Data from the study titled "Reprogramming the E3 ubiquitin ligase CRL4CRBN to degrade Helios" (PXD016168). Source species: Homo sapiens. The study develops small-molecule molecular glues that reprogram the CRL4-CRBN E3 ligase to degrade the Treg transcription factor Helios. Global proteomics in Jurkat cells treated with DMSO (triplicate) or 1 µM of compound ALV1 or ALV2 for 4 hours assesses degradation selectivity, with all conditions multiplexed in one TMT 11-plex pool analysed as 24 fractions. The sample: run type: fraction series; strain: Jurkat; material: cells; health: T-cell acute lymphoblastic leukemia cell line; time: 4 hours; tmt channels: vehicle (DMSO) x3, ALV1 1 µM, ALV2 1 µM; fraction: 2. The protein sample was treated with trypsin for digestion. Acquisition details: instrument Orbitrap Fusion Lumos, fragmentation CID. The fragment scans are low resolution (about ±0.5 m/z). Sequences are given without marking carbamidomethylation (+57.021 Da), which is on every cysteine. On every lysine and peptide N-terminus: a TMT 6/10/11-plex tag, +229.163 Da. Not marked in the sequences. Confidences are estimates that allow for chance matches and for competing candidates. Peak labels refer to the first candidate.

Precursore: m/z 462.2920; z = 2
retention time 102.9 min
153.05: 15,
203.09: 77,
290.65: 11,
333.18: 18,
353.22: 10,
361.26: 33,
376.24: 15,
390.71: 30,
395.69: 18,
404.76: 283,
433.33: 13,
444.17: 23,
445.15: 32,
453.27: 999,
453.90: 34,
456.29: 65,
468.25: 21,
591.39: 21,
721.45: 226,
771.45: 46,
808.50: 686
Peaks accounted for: y(2) +SP 203.09 | y(5) +PPA 468.25 | b(2) +LL 456.29 | b(5) +PPA 721.45 | b(6) +S 808.50 | y(4)-H2O 353.22 | p-H2O(2+) 453.27
Match: LLPPASP [75%]; else LIPPASP [10%]; else ILPPASP [10%]
Observed mass: 922.569 Da